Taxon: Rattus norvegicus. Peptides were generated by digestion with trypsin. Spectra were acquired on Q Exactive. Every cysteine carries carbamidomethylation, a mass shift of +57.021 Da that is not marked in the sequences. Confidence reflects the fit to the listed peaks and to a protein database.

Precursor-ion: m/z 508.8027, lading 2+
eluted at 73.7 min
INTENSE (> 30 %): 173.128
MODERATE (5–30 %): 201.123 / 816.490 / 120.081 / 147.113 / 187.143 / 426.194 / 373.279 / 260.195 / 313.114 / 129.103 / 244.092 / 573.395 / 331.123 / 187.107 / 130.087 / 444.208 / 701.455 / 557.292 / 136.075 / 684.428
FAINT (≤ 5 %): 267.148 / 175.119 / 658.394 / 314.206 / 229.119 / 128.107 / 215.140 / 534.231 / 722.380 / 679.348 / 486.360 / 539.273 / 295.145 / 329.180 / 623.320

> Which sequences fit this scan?
LSNELVTLK
Assignment confidence: very strong, 99%
Alternative assignments: -

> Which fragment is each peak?
173.128 → a2
201.123 → b2
147.113 → y1
187.143 → int(TL-CO)
426.194 → b4-H2O
260.195 → y2
313.114 → int(SNE-H2O)
129.103 → y1-H2O
244.092 → int(NE)
573.395 → y5
331.123 → int(SNE)
130.087 → y1-NH3
444.208 → b4
557.292 → b5
684.428 → y6-H2O
314.206 → int(LVT)
215.140 → int(TL)

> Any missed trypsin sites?
Zero missed sites.